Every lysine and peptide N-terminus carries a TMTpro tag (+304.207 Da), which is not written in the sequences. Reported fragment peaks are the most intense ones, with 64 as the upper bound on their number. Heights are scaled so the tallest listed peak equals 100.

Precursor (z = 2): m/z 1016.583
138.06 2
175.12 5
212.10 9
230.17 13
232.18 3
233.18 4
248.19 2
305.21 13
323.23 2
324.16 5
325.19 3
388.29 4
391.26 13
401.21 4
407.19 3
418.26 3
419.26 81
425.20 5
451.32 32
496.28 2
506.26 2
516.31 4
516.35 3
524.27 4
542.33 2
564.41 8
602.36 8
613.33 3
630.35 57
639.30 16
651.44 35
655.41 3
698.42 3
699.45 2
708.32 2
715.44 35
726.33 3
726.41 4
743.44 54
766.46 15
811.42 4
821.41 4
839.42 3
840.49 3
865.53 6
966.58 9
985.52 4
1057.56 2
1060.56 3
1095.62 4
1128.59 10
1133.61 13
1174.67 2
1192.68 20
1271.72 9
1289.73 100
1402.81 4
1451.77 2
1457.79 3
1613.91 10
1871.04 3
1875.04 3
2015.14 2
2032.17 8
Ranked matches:
* NPNLPPETVDSLK, probability 99%
Elemental formula: C78[13C]14H152N18[15N]4O28
Explained intensity: 83%
Source protein: Apolipoprotein D (APOD, P05090)
Position in protein: 152-164
Observed mass: 2031.151 Da
Peak labels:
138.06 2 ?
175.12 5 ?
212.10 9 int. PN
230.17 13 ?
232.18 3 ?
233.18 4 ?
248.19 2 ?
305.21 13 whole tag
323.23 2 ?
324.16 5 int. PPE
325.19 3 int. PNL
388.29 4 ?
391.26 13 a1
401.21 4 ?
407.19 3 ?
418.26 3 ?
419.26 81 b1
425.20 5 int. PPET
451.32 32 y1
496.28 2 ?
506.26 2 ?
516.31 4 b2
516.35 3 ?
524.27 4 int. PPETV
542.33 2 ?
564.41 8 y2
602.36 8 a3
613.33 3 b3-NH3
630.35 57 b3
639.30 16 int. PPETVD
651.44 35 y3
655.41 3 ?
698.42 3 ?
699.45 2 ?
708.32 2 ?
715.44 35 a4
726.33 3 ?
726.41 4 b4-NH3
743.44 54 b4
766.46 15 y4
811.42 4 ?
821.41 4 ?
839.42 3 ?
840.49 3 b5
865.53 6 y5
966.58 9 y6
985.52 4 ?
1057.56 2 ?
1060.56 3 ?
1095.62 4 y7
1128.59 10 ?
1133.61 13 ?
1174.67 2 y8-H2O
1192.68 20 y8
1271.72 9 y9-H2O
1289.73 100 y9
1402.81 4 y10
1451.77 2 ?
1457.79 3 ?
1613.91 10 y12
1871.04 3 ?
1875.04 3 ?
2015.14 2 ?
2032.17 8 precursor

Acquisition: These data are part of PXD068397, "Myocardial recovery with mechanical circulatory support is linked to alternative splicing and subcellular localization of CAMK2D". The sample was prepared from Homo sapiens. The protein sample was treated with trypsin for digestion. The data come from Q Exactive HF-X. Processing: isotope clusters collapsed and converted to charge 1; other peaks left as measured.